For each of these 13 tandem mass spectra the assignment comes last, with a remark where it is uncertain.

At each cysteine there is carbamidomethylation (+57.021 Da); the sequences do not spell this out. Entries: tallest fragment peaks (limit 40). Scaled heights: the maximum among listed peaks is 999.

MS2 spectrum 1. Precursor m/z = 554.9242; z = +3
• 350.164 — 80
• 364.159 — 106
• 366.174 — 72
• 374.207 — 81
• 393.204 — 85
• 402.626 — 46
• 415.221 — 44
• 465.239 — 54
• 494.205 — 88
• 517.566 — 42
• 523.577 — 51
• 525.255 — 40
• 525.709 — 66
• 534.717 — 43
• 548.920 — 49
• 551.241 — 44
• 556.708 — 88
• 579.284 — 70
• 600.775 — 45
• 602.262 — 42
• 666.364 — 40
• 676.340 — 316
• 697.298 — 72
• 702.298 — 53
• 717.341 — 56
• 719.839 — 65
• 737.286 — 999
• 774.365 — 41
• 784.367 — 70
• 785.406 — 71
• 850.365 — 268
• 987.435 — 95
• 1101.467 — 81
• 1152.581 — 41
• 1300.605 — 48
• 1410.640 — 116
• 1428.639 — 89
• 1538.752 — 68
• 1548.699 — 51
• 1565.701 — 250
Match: PHEVVNHLSCDEAR - 0.99
Explained intensity: 64%; Cleavages seen: 8 of 13; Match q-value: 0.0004; From protein: Sperm acrosome-associated protein 9 (Spaca9, Q7TPM5); Location: 118-131; Measured neutral mass: 1661.751 Da
Ions assigned: 737.29 [y6]; 676.34 [b6]; 850.37 [y7]; 1565.70 [y13]; 1410.64 [y12-18]; 364.16 [b3]; 987.44 [y8]; 1428.64 [y12]; 1101.47 [y9]; 366.17 [int(HEV)]; 1548.70 [y13-17]; 548.92 [parent-18^3]; 600.78 [y10^2]; 551.24 [y9^2]; 774.37 [y13-18^2]

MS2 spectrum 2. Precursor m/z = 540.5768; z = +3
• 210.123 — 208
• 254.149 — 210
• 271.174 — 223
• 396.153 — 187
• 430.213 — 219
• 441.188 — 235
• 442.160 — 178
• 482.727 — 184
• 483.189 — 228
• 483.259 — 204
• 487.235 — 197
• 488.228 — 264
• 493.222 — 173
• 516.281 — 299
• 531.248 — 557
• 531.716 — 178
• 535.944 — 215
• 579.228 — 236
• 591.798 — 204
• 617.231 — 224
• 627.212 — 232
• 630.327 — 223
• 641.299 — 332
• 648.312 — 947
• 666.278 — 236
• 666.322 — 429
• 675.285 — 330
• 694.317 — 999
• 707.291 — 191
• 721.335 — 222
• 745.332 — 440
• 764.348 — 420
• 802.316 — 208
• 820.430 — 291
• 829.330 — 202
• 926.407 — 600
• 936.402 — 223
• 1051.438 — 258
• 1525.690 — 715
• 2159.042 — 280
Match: T[-18.0106]GLYNYYDDEKEK - 0.35
Measured neutral mass: 1618.709 Da
Ions assigned: 694.32 [b6]; 648.31 [y5]; 926.41 [y7]; 531.25 [b5]; 745.33 [y6-18]; 666.32 [a6]; 675.29 [y10-17^2]; 254.15 [b3]; 442.16 [int(YYD)]

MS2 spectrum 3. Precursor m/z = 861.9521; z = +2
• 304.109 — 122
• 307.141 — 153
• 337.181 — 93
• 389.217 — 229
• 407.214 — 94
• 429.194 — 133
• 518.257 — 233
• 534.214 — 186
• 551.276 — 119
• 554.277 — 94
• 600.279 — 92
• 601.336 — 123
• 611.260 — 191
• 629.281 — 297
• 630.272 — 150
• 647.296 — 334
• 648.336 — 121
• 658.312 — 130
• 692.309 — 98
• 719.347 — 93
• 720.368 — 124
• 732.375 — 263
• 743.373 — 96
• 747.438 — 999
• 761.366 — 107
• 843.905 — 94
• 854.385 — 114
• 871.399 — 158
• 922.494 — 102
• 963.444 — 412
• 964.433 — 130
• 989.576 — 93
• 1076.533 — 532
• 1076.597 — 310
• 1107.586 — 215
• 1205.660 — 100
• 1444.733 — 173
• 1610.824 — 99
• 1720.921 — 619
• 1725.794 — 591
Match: IFQEESEIPASVFVK - 0.85
Explained intensity: 38%; Cleavages seen: 5 of 14; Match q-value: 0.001; From protein: Caveolae-associated protein 2 (Cavin2, Q63918); Location: 159-173; Measured neutral mass: 1721.890 Da
Ions assigned: 747.44 [y7]; 647.30 [b5]; 1076.60 [y10]; 629.28 [b5-18]; 518.26 [b4]; 389.22 [b3]; 534.21 [int(FQEE)]; 1444.73 [y13-18]; 630.27 [b5-17]; 601.34 [int(PASVFV)]; 1205.66 [y11]; 989.58 [y9]

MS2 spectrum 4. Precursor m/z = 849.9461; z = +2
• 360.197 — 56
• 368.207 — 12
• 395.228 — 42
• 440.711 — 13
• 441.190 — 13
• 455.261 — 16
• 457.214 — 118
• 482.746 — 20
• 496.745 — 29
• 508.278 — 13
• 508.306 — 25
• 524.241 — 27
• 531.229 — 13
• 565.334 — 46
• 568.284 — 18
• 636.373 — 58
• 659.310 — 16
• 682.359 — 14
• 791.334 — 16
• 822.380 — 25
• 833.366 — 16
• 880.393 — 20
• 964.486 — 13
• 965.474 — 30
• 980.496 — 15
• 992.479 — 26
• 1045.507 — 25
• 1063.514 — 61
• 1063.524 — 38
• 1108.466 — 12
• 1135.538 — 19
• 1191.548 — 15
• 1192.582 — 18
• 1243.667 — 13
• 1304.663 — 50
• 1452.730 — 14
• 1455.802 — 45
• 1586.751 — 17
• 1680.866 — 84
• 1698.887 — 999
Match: RANN[+0.9840]TTYGLAAGLFTK - 0.65 or RAN[+0.9840]NTTYGLAAGLFTK - 0.30
The peaks do not settle the modification site.
From protein: Aldehyde dehydrogenase 1A1 (Aldh1a1, P24549); Location: 420-435; Measured neutral mass: 1697.878 Da
Ions assigned, assuming the first: 1698.89 [parent]; 457.21 [b4]; 1063.51 [b10]; 636.37 [y6]; 1304.66 [b13]; 565.33 [y5]; 395.23 [y3]; 496.75 [b9^2]; 992.48 [b9]; 822.38 [b7]; 1045.51 [b10-18]; 508.31 [y4]; 659.31 [b6]; 964.49 [a9]

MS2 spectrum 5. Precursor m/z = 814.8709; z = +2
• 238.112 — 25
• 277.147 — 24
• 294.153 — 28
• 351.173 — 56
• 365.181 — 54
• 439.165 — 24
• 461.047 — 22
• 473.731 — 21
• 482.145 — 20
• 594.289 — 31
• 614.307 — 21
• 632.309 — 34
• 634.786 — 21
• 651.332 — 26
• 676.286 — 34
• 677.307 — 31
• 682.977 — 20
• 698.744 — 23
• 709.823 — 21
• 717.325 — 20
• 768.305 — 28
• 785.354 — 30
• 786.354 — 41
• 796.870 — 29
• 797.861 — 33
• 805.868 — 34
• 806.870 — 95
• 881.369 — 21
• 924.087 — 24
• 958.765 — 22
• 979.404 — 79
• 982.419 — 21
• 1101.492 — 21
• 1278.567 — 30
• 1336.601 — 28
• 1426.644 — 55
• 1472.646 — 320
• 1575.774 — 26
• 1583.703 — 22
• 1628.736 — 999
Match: GVHGPTTPCEEVSMK - 0.90
Explained intensity: 26%; Cleavages seen: 6 of 14; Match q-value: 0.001; From protein: Filamin-B (Flnb, Q80X90); Location: 2548-2562; Measured neutral mass: 1627.727 Da
Ions assigned: 1472.65 [y13]; 979.40 [y8]; 351.17 [b4]; 365.18 [y3]; 786.35 [y14^2]; 632.31 [b7-18]; 1278.57 [y11]; 294.15 [b3]

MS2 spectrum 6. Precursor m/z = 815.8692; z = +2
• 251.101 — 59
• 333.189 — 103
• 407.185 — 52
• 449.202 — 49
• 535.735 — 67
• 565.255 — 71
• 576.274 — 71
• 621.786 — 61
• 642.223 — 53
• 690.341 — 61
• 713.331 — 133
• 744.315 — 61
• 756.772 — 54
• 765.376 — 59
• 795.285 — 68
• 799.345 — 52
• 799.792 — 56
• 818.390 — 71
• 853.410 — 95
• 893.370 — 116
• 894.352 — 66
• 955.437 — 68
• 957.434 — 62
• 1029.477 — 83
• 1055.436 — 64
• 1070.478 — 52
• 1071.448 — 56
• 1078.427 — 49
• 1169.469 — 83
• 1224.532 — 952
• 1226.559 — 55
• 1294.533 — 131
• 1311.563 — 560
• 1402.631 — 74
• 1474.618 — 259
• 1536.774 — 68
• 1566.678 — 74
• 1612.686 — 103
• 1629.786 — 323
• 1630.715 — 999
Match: GVYSPGDNQHQDWK - 0.99
Explained intensity: 64%; Cleavages seen: 8 of 13; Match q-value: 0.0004; From protein: A-kinase anchor protein 3 (Akap3, O88987); Location: 18-31; Measured neutral mass: 1629.724 Da
Ions assigned: 1630.72 [parent]; 1224.53 [y10]; 1311.56 [y11]; 1474.62 [y12]; 713.33 [y5]; 1294.53 [y11-17]; 333.19 [y2]; 576.27 [y4]; 955.44 [y7]; 535.74 [y8^2]; 1055.44 [b10]; 251.10 [int(YS)]; 407.19 [b4]; 1070.48 [y8]

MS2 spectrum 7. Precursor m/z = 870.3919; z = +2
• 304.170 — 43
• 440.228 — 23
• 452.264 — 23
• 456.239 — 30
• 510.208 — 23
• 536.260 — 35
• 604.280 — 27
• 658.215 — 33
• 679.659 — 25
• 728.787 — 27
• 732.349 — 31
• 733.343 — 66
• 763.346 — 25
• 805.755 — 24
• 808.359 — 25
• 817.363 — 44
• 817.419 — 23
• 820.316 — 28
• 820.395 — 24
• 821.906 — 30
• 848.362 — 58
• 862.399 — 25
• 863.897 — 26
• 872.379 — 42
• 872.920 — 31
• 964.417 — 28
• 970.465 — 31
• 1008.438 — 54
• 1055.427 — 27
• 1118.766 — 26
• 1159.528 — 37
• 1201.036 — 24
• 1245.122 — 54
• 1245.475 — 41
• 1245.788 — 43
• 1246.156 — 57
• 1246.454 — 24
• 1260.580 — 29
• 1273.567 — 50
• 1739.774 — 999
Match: GVFYHQGQCCVAASR - 0.55
Measured neutral mass: 1738.769 Da
Ions assigned: 1739.77 [parent]; 1008.44 [y9]; 1273.57 [y11]; 304.17 [b3]; 732.35 [b6]; 604.28 [b5]

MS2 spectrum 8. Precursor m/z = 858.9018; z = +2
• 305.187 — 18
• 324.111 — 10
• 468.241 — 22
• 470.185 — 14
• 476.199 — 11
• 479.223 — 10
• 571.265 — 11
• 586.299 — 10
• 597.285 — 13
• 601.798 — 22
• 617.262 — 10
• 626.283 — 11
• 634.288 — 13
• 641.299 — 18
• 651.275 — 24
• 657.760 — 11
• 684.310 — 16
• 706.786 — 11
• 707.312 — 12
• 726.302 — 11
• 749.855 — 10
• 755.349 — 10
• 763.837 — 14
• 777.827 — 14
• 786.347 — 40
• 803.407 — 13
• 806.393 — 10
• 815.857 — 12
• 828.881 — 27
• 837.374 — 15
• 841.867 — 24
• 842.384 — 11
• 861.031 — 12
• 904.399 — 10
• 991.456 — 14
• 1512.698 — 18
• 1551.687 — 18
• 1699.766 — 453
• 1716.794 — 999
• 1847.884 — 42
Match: QGTFHSQQALEYGTK and a sodium ion in place of a proton (+21.982 Da), position not fixed by the fragments - 0.40
Measured neutral mass: 1715.789 Da
Ions assigned: 1716.79 [parent]; 786.35 [b7]; 468.24 [y4]; 305.19 [y3]; 707.31 [y12-17^2]; 571.27 [b5]

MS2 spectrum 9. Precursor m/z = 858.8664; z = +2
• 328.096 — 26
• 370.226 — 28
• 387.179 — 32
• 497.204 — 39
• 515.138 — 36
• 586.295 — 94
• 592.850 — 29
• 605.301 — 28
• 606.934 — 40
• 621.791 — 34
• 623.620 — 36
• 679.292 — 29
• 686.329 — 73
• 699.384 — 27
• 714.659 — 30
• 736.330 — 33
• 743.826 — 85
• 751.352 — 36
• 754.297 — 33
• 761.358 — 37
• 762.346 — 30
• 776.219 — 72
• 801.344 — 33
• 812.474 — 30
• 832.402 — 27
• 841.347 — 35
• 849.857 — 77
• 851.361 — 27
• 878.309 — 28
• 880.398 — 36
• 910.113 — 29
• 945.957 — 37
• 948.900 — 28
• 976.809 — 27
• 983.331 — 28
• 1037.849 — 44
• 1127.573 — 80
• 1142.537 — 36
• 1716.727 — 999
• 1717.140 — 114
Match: DDDEDGEELLHHHR - 0.99
Explained intensity: 61%; Cleavages seen: 9 of 13; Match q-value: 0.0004; Measured neutral mass: 1715.718 Da
Ions assigned: 1716.73 [parent]; 586.30 [y4]; 743.83 [y12^2]; 1127.57 [y9]; 849.86 [parent-18^2]; 686.33 [y11^2]; 776.22 [b7]; 621.79 [y10^2]; 801.34 [y13^2]; 812.47 [y6]; 699.38 [y5]

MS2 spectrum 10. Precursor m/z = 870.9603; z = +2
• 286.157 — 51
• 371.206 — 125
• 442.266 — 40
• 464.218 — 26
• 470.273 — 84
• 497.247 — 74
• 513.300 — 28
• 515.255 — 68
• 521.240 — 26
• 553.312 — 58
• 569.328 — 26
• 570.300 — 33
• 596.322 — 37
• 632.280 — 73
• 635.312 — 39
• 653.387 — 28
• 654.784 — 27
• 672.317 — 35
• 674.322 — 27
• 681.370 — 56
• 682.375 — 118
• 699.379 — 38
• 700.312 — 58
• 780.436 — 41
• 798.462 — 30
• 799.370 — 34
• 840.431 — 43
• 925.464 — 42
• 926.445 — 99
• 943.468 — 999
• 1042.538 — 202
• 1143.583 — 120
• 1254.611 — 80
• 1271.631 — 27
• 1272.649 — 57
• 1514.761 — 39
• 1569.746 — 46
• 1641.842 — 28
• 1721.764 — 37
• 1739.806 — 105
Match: AIWVQTVPLTCNNPK - 0.90
Explained intensity: 63%; Cleavages seen: 6 of 14; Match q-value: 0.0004; From protein: Murinoglobulin-1 (Mug1, P28665); Location: 1344-1358; Measured neutral mass: 1739.906 Da
Ions assigned: 943.47 [y8]; 1042.54 [y9]; 371.21 [b3]; 1143.58 [y10]; 926.45 [y8-17]; 470.27 [b4]; 1254.61 [y11-17]; 632.28 [y5]; 681.37 [b6-18]; 925.46 [y8-18]; 780.44 [b7-18]; 699.38 [b6]; 798.46 [b7]; 1271.63 [y11]

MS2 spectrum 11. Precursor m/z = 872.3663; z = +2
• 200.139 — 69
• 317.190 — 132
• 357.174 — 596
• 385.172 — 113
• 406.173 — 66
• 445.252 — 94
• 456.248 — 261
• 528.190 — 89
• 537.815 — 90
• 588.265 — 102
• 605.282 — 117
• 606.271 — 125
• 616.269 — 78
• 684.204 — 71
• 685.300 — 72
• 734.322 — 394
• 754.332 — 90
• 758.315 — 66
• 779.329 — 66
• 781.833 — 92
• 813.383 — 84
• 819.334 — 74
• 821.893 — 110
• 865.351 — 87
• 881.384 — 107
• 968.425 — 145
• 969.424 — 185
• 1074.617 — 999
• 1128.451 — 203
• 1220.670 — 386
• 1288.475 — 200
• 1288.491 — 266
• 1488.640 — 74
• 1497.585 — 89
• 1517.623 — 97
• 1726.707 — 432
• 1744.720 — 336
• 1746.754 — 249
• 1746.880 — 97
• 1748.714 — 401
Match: VEQVCCSFECQAAR - 0.99
Explained intensity: 36%; Cleavages seen: 10 of 13; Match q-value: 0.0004; From protein: Collagen alpha-1(VI) chain (Col6a1, Q04857); Location: 242-255; Measured neutral mass: 1742.718 Da
Ions assigned: 357.17 [b3]; 734.32 [y6]; 1288.49 [y10]; 456.25 [b4]; 1128.45 [y9]; 968.43 [y8]; 317.19 [y3]; 605.28 [y5]; 881.38 [y7]; 588.27 [y5-17]; 445.25 [y4]; 1497.59 [y12-18]; 616.27 [b5]; 758.32 [y12^2]

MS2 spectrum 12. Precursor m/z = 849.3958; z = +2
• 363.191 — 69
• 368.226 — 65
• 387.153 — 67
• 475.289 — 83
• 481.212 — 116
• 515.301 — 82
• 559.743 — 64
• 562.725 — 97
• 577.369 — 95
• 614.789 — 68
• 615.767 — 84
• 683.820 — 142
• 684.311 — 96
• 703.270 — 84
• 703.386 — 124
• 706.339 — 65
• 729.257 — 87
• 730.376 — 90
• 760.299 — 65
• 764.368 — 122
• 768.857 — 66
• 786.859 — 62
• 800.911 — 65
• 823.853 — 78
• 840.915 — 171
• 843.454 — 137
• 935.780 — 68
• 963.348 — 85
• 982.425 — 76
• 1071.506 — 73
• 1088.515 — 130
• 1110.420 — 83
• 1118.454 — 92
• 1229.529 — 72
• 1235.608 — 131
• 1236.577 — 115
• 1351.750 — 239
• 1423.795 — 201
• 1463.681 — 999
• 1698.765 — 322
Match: YAPMFESDFIQISK with a sodium ion in place of a proton (+21.982 Da); the site is not settled - 0.90
From protein: Golgi-associated RAB2B interactor protein 3 (Garin3, Q5STT6); Location: 50-63; Measured neutral mass: 1696.777 Da
Ions assigned: 1463.68 [y12]; 683.82 [y11^2]; 1235.61 [y10]; 1088.52 [y9]; 729.26 [int(PMFE[+21.9819]SD)]; 963.35 [b8]; 475.29 [y4]; 1110.42 [b9]; 1071.51 [y9-17]

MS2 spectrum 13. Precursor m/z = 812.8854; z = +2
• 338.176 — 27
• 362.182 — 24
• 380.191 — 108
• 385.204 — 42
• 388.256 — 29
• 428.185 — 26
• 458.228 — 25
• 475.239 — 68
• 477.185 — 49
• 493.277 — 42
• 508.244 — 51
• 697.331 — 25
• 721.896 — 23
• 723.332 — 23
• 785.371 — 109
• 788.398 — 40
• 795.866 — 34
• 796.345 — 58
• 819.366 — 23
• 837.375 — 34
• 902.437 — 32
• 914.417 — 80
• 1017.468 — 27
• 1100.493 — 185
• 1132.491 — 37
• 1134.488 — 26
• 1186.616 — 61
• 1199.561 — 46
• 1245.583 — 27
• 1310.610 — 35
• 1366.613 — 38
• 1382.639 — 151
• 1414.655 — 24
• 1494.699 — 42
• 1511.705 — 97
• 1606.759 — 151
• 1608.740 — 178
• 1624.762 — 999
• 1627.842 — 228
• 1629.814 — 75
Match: ELHLN[+0.9840]DNPMGDAGLK - 0.99
Explained intensity: 47%; Cleavages seen: 7 of 14; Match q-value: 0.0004; From protein: Ribonuclease inhibitor (Rnh1, Q91VI7); Location: 112-126; Measured neutral mass: 1623.756 Da
Ions assigned: 1624.76 [parent]; 1382.64 [y13]; 380.19 [b3]; 493.28 [b4]; 788.40 [y8]; 1132.49 [y11]; 837.38 [b7]; 902.44 [y9]; 388.26 [y4]; 1245.58 [y12]; 1017.47 [y10]; 362.18 [b3-18]; 819.37 [b7-18]; 723.33 [b6]

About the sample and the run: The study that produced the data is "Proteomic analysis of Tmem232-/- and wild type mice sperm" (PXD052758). The biological material was derived from Mus musculus. Digest: trypsin. These spectra were measured on timsTOF Pro. The peak lists were processed by MaxQuant, which moves fragments of known charge to their 1+ m/z.